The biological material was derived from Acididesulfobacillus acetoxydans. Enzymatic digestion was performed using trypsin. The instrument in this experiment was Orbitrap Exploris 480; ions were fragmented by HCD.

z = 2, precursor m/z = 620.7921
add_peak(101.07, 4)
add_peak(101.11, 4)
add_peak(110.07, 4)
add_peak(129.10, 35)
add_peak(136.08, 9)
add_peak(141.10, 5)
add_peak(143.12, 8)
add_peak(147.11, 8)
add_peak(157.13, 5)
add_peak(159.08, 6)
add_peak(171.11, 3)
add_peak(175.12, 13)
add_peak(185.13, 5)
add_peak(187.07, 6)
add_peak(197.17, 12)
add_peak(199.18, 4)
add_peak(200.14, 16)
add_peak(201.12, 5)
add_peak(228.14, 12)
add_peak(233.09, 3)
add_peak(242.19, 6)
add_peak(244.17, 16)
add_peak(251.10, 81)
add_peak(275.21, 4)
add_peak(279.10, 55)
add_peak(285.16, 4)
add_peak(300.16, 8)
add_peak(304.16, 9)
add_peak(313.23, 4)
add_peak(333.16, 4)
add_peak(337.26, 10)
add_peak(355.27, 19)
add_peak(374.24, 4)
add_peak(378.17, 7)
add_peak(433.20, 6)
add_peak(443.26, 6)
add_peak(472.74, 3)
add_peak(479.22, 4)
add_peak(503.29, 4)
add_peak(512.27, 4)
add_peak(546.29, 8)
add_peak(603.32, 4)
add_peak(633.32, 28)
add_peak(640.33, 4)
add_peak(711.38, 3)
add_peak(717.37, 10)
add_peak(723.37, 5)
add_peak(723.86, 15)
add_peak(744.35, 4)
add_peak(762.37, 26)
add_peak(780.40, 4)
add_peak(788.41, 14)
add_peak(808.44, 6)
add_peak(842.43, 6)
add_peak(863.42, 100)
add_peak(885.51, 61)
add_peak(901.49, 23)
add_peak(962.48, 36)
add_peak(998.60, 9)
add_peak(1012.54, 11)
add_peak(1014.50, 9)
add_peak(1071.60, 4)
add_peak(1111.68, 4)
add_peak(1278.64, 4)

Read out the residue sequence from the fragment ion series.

Precursor record: m/z 620.7921 | charge 2+ | neutral mass 1239.570 Da.

y series, C-terminal residue first, counted from water plus a proton (19.018):
y1 175.12: +156.10 = R
y2 304.16: +129.04 = E
y3 433.20: +129.04 = E
y4 546.29: +113.09 = L/I
y5 633.32: +87.03 = S
y6 762.37: +129.05 = E
y7 863.42: +101.05 = T
y8 962.48: +99.06 = V
The gap from the last y ion to the whole peptide (MH+) is 278.10, which corresponds to a gap that fits D + Y, or F + M (order open)

b series, reading in from the N-terminus, initial value a proton (1.007):
b2 279.10: +278.09 = a gap that fits D + Y, or F + M, or M + M(+15.99) (order open)
b3 378.17: +99.07 = V
b4 479.22: +101.05 = T

From these steps alone: {278.09}VTESLEER. Mass does not tell L from I, so L stands for either.

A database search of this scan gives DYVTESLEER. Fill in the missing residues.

DY weighs 278.090, for the gap of 278.09.
The peptide's calculated mass is 1239.562 Da.

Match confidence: very strong
Fragment assignments:
* 175.12 = y1+
* 304.16 = y2+
* 433.20 = y3+
* 546.29 = y4+
* 633.32 = y5+
* 762.37 = y6+
* 863.42 = y7+
* 962.48 = y8+
* 279.10 = b2+
* 378.17 = b3+
* 479.22 = b4+
* 744.35 = y6-H2O+
* 472.74 = y8-H2O++
* 251.10 = a2+
* 201.12 = int VT
* 136.08 = imm. Y
Probably co-isolated: KLIPATLELGGK (2+, m/z 620.39): y1+ 147.11, b2+ 242.19, b3+ 355.27, y4+ 374.24, y5+ 503.29, y9+ 885.51, y11+ 1111.68